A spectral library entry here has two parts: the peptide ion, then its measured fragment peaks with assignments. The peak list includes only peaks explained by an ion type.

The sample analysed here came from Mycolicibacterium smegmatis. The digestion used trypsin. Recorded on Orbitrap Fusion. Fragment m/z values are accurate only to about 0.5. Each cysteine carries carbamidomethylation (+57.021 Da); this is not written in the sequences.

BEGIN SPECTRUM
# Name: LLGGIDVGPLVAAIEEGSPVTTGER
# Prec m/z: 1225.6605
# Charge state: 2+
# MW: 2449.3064
• Mz 341.24 Int 100 = b4
• Mz 903.54 Int 86 = y9
• Mz 175.13 Int 83 = y1
• Mz 1161.50 Int 78 = y11
• Mz 1345.64 Int 72 = y13
• Mz 1416.66 Int 69 = y14
• Mz 569.24 Int 67 = b6
• Mz 759.32 Int 66 = y7
• Mz 563.33 Int 64 = y5
• Mz 1417.70 Int 62 = y14 iso1
• Mz 1162.52 Int 60 = y11 iso1
• Mz 284.22 Int 60 = b3
• Mz 199.19 Int 59 = a2
• Mz 454.33 Int 55 = b5
• Mz 1274.66 Int 54 = y12
• Mz 650.34 Int 53 = b7-H2O
• Mz 551.29 Int 46 = b6-H2O
• Mz 668.34 Int 46 = b7
• Mz 227.23 Int 46 = b2
• Mz 1346.71 Int 39 = y13 iso1
• Mz 904.42 Int 38 = y9 iso1
• Mz 1275.54 Int 33 = y12 iso1
END SPECTRUM
How sure: high

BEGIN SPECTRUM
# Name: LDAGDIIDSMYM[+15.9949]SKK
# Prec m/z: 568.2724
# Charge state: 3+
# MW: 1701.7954
• Mz 201.08 Int 100 = a2
• Mz 229.21 Int 81 = b2
• Mz 1005.46 Int 59 = y8
• Mz 1118.62 Int 51 = y9
• Mz 362.14 Int 48 = y3
• Mz 472.20 Int 41 = b5
• Mz 890.36 Int 38 = y7
• Mz 136.11 Int 30 = immonium Y
• Mz 1006.41 Int 30 = y8 iso1
• Mz 129.12 Int 29 = y1-H2O
• Mz 702.44 Int 25 = y12²⁺
• Mz 357.23 Int 23 = b4
• Mz 672.56 Int 22 = y5
• Mz 1119.62 Int 21 = y9 iso1
• Mz 891.39 Int 19 = y7 iso1
END SPECTRUM
How sure: fairly high
Could also be: LDAGDIIDSM[+15.9949]YMSKK, very low

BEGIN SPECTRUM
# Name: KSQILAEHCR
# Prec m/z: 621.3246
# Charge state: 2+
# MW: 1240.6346
• Mz 672.29 Int 100 = y5
• Mz 1113.59 Int 98 = y9
• Mz 785.40 Int 98 = y6
• Mz 898.50 Int 62 = y7
• Mz 216.11 Int 48 = b2
• Mz 472.19 Int 36 = y3
• Mz 175.11 Int 32 = y1
• Mz 557.57 Int 25 = y9²⁺
• Mz 786.35 Int 22 = y6 iso1
• Mz 1026.41 Int 20 = y8
• Mz 429.30 Int 20 = a4
• Mz 601.30 Int 20 = y4
• Mz 899.40 Int 16 = y7 iso1
• Mz 1114.58 Int 16 = y9 iso1
• Mz 199.12 Int 13 = b2-NH3
• Mz 335.15 Int 13 = y2
• Mz 553.31 Int 12 = b5-NH3
• Mz 455.22 Int 12 = y3-NH3
• Mz 673.31 Int 11 = y5 iso1
• Mz 336.77 Int 10 = y5²⁺
• Mz 327.29 Int 9 = b3-NH3
• Mz 344.21 Int 8 = b3
END SPECTRUM
How sure: high